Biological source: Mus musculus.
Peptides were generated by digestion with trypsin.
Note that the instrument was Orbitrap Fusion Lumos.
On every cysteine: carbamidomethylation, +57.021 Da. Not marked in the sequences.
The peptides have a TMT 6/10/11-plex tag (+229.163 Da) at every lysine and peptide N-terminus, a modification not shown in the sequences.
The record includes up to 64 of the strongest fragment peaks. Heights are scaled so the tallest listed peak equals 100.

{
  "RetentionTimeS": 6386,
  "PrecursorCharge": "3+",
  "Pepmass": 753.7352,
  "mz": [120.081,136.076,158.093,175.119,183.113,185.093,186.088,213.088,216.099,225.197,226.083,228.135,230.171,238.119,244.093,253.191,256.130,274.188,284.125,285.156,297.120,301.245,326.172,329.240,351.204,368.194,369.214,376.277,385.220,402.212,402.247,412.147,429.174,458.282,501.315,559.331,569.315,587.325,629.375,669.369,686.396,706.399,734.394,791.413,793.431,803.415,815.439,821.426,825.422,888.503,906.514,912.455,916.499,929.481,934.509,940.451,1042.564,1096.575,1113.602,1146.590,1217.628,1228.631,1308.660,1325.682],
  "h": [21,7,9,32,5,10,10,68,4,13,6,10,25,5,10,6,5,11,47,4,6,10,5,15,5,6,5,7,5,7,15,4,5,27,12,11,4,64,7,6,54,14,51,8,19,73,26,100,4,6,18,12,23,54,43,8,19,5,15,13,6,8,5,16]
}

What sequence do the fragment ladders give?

Precursor neutral mass is 2258.184 Da (m/z 753.7352, charge state 3+).

In the y series, reading runs from the C-terminus and begins at water plus a proton (19.018):
y1 175.119: +156.101 = R
y2 274.188: +99.069 = V
y3 402.247: +128.059 = Q
y4 501.315: +99.068 = V
y5 629.375: +128.060 = Q
y6 686.396: +57.021 = G
y7 815.439: +129.043 = E
y8 929.481: +114.042 = N
y9 1042.564: +113.083 = L/I
y10 1113.602: +71.038 = A
y11 1228.631: +115.029 = D
y12 1325.682: +97.051 = P
From the final y ion to the whole peptide (MH+): 933.51 = a gap that this step does not resolve

In the b series, reading runs from the N-terminus and begins at a proton (1.007):
b1 329.240: +328.233 = V with the terminal +229.16
b2 458.282: +129.042 = E
b3 587.325: +129.043 = E
b4 734.394: +147.069 = F
b5 821.426: +87.032 = S
b6 934.509: +113.083 = L/I
b8 1146.590: +212.081 = a gap (could be D + P, in either order)
b9 1217.628: +71.038 = A

Matched peptide: VEEFSLPDALNEGQVQVR. Calculated mass: 2258.175 Da. The ladders do not distinguish L from I.

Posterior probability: 99%
Fragment ions: 120.081 imm F, 158.093 y(1)-NH3+, 175.119 y(1)+, 185.093 int PD-CO, 186.088 int GQ, 213.088 int PD, 216.099 int NE-CO, 226.083 int NE-H2O, 228.135 int LN, 230.171 tag ion, 244.093 int NE, 274.188 y(2)+, 284.125 int PDA, 285.156 int GQV, 301.245 a(1)+, 326.172 int LPD, 329.240 b(1)+, 385.220 y(3)-NH3+, 402.247 y(3)+, 429.174 int NEGQ, 458.282 b(2)+, 501.315 y(4)+, 559.331 a(3)+, 569.315 b(3)-H2O+, 587.325 b(3)+, 629.375 y(5)+, 669.369 y(6)-NH3+, 686.396 y(6)+, 706.399 a(4)+, 734.394 b(4)+, 793.431 a(5)+, 803.415 b(5)-H2O+, 815.439 y(7)+, 821.426 b(5)+, 906.514 a(6)+, 912.455 y(8)-NH3+, 916.499 b(6)-H2O+, 929.481 y(8)+, 934.509 b(6)+, 1042.564 y(9)+, 1096.575 y(10)-NH3+, 1113.602 y(10)+, 1146.590 b(8)+, 1217.628 b(9)+, 1228.631 y(11)+, 1308.660 y(12)-NH3+, 1325.682 y(12)+